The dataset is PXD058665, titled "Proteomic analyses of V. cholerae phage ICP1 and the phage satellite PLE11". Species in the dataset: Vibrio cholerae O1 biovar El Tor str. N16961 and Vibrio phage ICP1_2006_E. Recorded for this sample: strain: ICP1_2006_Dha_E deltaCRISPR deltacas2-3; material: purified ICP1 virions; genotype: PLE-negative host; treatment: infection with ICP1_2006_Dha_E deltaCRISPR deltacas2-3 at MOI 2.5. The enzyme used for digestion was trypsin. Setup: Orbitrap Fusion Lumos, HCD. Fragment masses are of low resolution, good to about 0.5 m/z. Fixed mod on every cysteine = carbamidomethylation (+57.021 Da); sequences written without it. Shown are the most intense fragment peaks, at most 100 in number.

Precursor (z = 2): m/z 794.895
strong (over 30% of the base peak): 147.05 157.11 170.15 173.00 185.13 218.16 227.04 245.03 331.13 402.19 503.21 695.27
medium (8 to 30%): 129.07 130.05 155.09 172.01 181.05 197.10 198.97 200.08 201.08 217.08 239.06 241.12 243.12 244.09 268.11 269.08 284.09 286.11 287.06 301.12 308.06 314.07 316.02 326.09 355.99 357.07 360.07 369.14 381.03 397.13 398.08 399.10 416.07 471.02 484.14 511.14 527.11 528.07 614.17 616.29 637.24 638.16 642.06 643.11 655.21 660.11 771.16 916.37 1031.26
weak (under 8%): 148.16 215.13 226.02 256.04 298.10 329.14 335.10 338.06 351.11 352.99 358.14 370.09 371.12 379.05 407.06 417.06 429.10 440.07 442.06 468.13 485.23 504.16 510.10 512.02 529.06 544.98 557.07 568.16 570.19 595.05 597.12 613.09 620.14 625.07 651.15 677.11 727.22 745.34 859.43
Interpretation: LAEDEDGNEITALAK
How sure: firm, 99%
PTMs: none; Elemental formula: C66H109N17O28; Explained intensity: 37%; Protein match: Putative major head protein (ORF122, F1D1E5); Residues: 143-157; Precursor neutral mass: 1587.775 Da; Termini: one end was not made by the enzyme; Order not shown by the fragments: L1-A2, E5-D6
Annotation:
- 147.05: y1+
- 218.16: y2+
- 331.13: y3+
- 402.19: y4+
- 503.21: y5+
- 616.29: y6+
- 745.34: y7+
- 859.43: y8+
- 916.37: y9+
- 185.13: b2+
- 314.07: b3+
- 429.10: b4+
- 129.07: y1-H2O+
- 201.08: y2-NH3+
- 655.21: b6-H2O+
- 157.11: a2+
- 286.11: a3+
- 504.16: y5+ M+1